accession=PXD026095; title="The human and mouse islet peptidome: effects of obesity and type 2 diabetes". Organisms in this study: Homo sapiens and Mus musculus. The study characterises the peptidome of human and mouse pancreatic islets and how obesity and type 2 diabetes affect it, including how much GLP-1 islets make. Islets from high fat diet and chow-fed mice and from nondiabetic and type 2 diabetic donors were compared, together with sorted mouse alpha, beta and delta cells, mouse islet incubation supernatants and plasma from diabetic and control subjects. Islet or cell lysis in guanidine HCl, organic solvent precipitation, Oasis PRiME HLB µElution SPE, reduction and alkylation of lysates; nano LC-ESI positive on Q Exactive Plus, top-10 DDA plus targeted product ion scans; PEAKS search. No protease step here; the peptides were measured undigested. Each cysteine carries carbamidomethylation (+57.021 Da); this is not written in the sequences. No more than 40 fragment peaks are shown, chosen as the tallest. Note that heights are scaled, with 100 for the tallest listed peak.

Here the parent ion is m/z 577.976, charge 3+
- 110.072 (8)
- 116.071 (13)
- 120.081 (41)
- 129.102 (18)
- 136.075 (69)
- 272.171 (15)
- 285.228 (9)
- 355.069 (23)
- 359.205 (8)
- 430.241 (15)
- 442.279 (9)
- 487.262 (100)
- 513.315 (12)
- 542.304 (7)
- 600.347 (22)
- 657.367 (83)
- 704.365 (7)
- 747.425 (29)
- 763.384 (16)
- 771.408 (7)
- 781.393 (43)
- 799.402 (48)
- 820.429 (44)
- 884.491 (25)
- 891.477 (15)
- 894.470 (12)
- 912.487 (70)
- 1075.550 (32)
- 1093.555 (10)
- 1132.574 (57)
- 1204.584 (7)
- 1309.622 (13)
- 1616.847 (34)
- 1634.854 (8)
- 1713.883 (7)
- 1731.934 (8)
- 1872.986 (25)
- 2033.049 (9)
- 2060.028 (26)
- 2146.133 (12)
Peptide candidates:
1. RPGGLGSSSLYGLGASRP 99%
PTMs: none
Monoisotopic mass: 1730.9064 Da
Bonds covered: 9 of 17
Source protein: Keratin, type II cytoskeletal 7 (KRT7, P08729)
Position in protein: 30-47
Species: Homo sapiens
Residues whose order the peaks leave open: R1-S9
Annotated peaks: 116.07: y1 | 272.17: y2 | 359.21: y3 | 430.24: y4 | 487.26: y5 | 600.35: y6 | 657.37: y7 | 820.43: y8 | 799.40: b9 | 912.49: b10 | 1075.55: b11 | 1132.57: b12 | 1616.85: b17 | 781.39: b9-H2O | 894.47: b10-H2O | 771.41: a9 | 884.49: a10 | 136.08: imm Y